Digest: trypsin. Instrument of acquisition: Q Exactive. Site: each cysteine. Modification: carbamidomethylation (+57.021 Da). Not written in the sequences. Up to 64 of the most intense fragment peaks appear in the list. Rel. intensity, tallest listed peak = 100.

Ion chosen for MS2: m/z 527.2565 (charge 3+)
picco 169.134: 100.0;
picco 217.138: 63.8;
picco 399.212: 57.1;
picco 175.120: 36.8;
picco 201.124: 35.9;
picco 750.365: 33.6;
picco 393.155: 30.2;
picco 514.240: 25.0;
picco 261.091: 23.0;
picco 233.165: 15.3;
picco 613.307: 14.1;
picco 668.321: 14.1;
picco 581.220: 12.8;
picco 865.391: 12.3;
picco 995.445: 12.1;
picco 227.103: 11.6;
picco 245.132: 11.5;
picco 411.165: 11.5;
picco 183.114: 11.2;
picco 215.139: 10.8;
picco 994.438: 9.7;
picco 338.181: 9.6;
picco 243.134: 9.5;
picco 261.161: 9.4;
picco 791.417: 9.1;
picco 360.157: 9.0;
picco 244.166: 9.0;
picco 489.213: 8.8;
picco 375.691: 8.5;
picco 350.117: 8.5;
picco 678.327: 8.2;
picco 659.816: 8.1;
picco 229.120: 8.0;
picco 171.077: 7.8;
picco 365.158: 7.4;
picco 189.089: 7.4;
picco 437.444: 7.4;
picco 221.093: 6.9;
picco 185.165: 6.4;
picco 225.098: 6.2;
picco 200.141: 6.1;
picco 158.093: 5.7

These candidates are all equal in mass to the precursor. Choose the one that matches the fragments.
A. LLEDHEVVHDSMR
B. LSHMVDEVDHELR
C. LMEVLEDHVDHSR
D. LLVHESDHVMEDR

Answer: C, LMEVLEDHVDHSR.

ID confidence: 99%
Annotated peaks: 217.138 a2 | 399.212 y3 | 175.120 y1 | 201.124 EV-CO internal | 750.365 y6 | 514.240 y4 | 261.091 ME internal | 613.307 y5 | 668.321 y11 2+ | 865.391 y7 | 995.445 y8 isotope | 245.132 b2 | 215.139 LE-CO internal | 994.438 y8 | 243.134 LE internal | 489.213 y8-NH3 2+ | 375.691 y6 2+ | 659.816 b11 2+ | 229.120 EV internal | 225.098 HS internal | 158.093 y1-NH3